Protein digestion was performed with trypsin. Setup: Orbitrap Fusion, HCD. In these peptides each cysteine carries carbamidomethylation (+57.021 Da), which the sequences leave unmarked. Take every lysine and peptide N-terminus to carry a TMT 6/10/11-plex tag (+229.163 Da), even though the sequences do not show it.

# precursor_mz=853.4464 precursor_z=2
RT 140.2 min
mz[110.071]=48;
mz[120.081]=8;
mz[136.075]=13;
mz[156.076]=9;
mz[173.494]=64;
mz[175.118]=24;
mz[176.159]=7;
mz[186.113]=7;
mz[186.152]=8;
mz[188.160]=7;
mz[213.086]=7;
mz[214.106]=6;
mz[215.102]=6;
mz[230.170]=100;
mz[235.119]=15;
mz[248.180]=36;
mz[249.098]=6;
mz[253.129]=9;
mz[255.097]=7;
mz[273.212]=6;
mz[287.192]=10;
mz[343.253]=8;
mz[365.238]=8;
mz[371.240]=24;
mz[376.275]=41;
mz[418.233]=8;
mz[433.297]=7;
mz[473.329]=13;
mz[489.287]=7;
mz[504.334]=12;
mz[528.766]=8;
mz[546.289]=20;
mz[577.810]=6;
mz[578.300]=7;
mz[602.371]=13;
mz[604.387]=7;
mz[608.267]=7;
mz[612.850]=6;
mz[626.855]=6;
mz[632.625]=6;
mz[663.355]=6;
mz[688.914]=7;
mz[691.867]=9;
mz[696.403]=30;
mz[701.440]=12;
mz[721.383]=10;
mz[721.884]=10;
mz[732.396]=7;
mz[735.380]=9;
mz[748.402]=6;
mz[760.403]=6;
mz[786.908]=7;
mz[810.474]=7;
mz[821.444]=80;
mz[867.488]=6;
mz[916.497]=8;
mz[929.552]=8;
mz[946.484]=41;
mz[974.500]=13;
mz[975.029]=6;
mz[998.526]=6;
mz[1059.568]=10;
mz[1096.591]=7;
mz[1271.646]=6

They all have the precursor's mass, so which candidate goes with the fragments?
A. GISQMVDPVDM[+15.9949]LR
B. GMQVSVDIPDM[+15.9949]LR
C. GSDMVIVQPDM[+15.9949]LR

Chosen: B (GMQVSVDIPDM[+15.9949]LR).

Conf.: 0.99
Fragment ions: 175.118 y1, 760.403 y6, 974.500 y8, 287.192 b1, 418.233 b2, 546.289 b3, 732.396 b5, 946.484 b7, 1059.568 b8, 1271.646 b10, 371.240 y3-CH4SO, 696.403 y6-CH4SO, 1096.591 y10-CH4SO, 821.444 p-CH4SO^2, 230.170 whole tag